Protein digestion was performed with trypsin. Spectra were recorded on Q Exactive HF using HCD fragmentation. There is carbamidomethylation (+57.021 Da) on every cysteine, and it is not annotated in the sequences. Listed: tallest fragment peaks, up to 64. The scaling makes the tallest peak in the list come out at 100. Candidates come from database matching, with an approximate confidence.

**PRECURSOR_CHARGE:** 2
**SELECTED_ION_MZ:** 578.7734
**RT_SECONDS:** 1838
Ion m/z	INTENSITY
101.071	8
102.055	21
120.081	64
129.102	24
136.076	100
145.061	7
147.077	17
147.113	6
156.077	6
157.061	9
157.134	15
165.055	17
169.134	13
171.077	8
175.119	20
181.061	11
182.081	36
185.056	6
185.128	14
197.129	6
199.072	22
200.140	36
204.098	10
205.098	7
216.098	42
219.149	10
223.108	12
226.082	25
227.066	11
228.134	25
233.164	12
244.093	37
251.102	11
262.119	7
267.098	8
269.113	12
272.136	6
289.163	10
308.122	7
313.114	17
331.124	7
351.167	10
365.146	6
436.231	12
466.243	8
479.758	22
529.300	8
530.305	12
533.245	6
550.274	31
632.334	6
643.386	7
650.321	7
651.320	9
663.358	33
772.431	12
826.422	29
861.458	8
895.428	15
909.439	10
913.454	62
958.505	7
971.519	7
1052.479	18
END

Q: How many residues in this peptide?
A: 9 amino acid residues.

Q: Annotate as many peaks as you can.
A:
ion	m/z
y1 +R	175.12
y2 +N	289.16
y3 +F	436.23
y4 +N	550.27
y5 +L	663.36
y6 +Y	826.42
y7 +S	913.45
b2 +NE	244.09
b3 +S	331.12
y2-NH3	272.14
y4-NH3	533.25
b2-H2O	226.08
b2-NH3	227.07
b3-H2O	313.11
a2	216.10
int LN-CO	200.14
int SY-CO	223.11
int LN	228.13
int SY	251.10
int NF	262.12
imm E	102.06
imm F	120.08
imm Y	136.08

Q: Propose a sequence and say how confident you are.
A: NESYLNFNR (99%)

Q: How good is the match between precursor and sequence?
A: We calculate m/z 578.7727, so the error is +1.2 ppm.

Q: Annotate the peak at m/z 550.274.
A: The signal at m/z 550.274 is annotated y4: the last 4 residues (NFNR), charge 1+.